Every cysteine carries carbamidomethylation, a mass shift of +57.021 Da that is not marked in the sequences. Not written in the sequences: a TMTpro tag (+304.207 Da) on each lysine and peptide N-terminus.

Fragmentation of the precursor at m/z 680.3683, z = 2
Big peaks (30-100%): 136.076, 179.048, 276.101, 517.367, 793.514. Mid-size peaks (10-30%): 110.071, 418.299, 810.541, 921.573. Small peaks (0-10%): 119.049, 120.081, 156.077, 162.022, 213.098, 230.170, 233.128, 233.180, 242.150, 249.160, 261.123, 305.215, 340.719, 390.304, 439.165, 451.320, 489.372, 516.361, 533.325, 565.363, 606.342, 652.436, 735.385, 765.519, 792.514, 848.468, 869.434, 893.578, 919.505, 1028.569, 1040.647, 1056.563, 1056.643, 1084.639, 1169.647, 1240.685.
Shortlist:
#1 IVYLQYPC - secure, 99%
Elemental formula: C58[13C]7H99N11[15N]2O16S; Monoisotopic mass: 1358.7229 Da; Intensity explained: 80%; Protein: Acylamino-acid-releasing enzyme (Apeh, P13676); Location: 314-321; Peptide ends: one end was not made by the enzyme; Order not fixed by the main ion series: Y3-L4
Ions assigned: Imm-Y at 136.08; y1 at 179.05; int. YP-CO at 233.13; int. LQ at 242.15; int. YP at 261.12; y2 at 276.10; tag ion at 305.22; a1 at 390.30; b1 at 418.30; y3 at 439.17; a2 at 489.37; b2 at 517.37; a3 at 652.44; a4 at 765.52; b4 at 793.51; a5 at 893.58; b5 at 921.57; a6 at 1056.64; b6 at 1084.64

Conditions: Sample organism: Rattus norvegicus. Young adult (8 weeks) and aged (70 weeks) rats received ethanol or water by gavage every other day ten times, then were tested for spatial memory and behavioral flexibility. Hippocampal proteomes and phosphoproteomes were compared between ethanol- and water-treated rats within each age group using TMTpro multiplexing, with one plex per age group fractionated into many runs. Sample conditions: material: hippocampus; time: young adult (8 weeks old at start); tmt mix: ethanol gavage and water gavage rats; fraction: 14. Cleaved with trypsin. Instrument of acquisition: Q Exactive HF.